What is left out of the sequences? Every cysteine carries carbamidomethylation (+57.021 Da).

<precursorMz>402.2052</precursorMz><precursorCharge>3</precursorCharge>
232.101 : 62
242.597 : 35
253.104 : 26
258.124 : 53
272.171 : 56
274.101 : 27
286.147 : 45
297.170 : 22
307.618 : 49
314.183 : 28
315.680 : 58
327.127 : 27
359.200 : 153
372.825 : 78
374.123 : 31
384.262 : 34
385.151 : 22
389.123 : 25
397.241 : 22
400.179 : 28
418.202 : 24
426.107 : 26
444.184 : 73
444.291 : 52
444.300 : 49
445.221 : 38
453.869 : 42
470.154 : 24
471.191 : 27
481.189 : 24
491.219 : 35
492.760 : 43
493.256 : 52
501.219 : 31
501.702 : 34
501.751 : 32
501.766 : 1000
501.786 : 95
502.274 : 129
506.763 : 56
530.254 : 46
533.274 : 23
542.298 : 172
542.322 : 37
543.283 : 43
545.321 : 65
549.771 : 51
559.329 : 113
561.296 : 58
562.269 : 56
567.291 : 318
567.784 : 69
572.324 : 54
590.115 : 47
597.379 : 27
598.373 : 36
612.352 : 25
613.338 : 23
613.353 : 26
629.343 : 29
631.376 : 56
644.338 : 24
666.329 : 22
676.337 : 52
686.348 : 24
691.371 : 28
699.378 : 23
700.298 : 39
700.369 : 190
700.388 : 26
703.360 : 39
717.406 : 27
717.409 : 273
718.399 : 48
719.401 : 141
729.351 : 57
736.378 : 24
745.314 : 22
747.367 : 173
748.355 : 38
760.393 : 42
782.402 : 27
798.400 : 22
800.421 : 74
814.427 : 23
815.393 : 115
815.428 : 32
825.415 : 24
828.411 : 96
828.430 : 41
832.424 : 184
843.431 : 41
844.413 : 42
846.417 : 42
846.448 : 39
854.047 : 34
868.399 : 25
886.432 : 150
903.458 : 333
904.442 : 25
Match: AMVADSADLRR 99%
Modified residues: none; Formula: C48H85N17O17S; Calculated monoisotopic mass: 1203.6030 Da; Precursor mass error: -7.7 ppm; Intensity explained: 45%; Bonds covered: 8 of 10; Source protein: ATP synthase subunit delta (atpH, Q9A2V6); Observed mass: 1203.594 Da
Identified fragments: internal-ADS (274.10), y(5)++ (315.68), y(6)++ (359.20), y(3) (444.30), y(9)-H2O++ (492.76), y(9)-NH3++ (493.26), y(9)++ (501.77), y(4)-NH3 (542.30), y(4) (559.33), y(10)++ (567.29), y(5)-H2O (612.35), y(5)-NH3 (613.34), y(6)-H2O (699.38), y(6)-NH3 (700.37), y(6) (717.41), y(7)-H2O (814.43), y(7)-NH3 (815.39), y(7) (832.42), y(8)-NH3 (886.43), y(8) (903.46)

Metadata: This sample is of Caulobacter vibrioides origin. Conditions of this sample: material: whole cells (total protein fraction). Proteins were digested with trypsin. Recorded on timsTOF Pro.